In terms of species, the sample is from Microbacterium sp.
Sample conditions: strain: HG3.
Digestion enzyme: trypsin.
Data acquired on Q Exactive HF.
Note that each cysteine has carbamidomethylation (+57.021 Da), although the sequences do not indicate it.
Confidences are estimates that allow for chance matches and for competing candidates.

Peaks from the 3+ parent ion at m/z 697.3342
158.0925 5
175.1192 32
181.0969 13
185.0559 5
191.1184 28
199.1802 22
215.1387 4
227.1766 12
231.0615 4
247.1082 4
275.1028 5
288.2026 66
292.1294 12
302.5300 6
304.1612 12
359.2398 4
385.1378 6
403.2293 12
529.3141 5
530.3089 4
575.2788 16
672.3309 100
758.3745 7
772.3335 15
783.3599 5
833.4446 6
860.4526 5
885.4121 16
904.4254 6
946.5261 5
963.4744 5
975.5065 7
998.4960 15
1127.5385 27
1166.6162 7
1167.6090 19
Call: DDVSFHALLEYQPGDDLR [99%]
Formula: C92H136N24O32; Theoretical neutral mass: 2088.9752 Da; Mass error: +2.6 ppm; Bonds covered: 10 of 17; Measured neutral mass: 2088.981 Da
Interpreted peaks:
158.09 → y(1)-NH3
175.12 → y(1)
199.18 → int LL-CO
227.18 → int LL
231.06 → b(2)
288.20 → y(2)
292.13 → int YQ
385.14 → int PGDD
403.23 → y(3)
575.28 → y(5)
672.33 → y(6)
772.33 → b(7)
783.36 → y(7)-NH3
885.41 → b(8)
998.50 → b(9)
1127.54 → b(10)